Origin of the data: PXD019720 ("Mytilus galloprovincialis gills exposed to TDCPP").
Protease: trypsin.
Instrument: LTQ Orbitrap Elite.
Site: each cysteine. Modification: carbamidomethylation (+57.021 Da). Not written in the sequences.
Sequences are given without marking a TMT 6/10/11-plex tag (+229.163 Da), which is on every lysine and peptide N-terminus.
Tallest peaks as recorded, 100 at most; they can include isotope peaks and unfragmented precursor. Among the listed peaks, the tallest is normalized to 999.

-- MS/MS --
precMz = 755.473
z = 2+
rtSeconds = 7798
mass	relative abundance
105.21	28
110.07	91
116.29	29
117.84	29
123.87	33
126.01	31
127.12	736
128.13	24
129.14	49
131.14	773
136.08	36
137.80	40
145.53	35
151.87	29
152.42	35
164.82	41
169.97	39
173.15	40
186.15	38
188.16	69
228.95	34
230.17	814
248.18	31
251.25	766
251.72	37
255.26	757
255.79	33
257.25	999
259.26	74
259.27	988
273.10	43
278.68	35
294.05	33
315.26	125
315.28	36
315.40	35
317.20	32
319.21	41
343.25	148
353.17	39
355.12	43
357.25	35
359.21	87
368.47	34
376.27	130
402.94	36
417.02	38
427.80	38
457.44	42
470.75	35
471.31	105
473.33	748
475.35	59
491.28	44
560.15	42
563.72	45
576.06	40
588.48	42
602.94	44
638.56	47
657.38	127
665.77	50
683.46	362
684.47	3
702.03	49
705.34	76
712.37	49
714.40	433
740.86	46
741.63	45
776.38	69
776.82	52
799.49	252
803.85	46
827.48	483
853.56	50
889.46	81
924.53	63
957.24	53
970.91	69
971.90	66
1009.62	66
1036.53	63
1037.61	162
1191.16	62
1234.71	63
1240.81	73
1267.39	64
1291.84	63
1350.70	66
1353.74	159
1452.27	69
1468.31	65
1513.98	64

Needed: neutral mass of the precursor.
Multiplying (m/z − 1.00728) by 2 gives a neutral mass of 1508.931 Da.

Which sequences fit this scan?
IQGEGLPLPK
Est. probability: 99%

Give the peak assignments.
376.27: y1, 473.33: y2, 683.46: y4, 853.56: y6, 343.25: b1, 471.31: b2, 657.38: b4, 714.40: b5, 827.48: b6, 924.53: b7, 1037.61: b8, 315.26: a1, 799.49: a6, 1009.62: a8, 230.17: tag ion, 127.12: reporter, 128.13: reporter, 129.14: reporter, 131.14: reporter, 684.47: y4 isotope
Likely interfering peptide: EMQSALFVK, 2+, precursor 755.94. Ions: 475.35: y2, 705.34: b4, 776.38: b5, 889.46: b6, 1036.53: b7